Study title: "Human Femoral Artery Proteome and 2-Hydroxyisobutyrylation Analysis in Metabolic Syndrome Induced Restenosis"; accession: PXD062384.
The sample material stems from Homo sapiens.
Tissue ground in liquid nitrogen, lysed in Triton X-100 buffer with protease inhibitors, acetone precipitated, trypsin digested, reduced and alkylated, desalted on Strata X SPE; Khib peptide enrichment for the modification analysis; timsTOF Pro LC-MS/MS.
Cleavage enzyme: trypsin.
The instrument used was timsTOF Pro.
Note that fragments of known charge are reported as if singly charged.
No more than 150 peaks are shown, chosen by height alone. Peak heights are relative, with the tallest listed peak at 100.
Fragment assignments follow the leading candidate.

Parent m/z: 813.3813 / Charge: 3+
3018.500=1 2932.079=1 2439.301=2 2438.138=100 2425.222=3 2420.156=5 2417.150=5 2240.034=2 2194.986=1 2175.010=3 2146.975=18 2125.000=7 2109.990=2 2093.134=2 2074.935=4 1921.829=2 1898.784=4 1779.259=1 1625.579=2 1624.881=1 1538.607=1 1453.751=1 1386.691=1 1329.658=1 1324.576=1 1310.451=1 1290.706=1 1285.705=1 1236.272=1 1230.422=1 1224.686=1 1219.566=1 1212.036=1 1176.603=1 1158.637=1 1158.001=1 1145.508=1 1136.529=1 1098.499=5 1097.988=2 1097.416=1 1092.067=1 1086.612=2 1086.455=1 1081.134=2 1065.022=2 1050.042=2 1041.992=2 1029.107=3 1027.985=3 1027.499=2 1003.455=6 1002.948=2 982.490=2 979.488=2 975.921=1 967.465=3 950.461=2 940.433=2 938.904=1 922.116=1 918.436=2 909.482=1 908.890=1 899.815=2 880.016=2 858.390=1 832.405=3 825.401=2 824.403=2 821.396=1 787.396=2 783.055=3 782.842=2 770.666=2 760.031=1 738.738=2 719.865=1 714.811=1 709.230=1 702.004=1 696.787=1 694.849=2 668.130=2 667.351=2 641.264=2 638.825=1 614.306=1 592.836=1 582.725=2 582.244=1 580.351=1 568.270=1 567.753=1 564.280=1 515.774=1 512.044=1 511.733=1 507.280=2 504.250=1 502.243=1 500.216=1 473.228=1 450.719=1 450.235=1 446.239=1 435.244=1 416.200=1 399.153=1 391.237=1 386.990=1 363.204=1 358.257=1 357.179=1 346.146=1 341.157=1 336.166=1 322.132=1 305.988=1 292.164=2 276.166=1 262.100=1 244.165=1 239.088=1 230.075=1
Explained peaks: -
Possible identities: none found
Observed mass: 2437.122 Da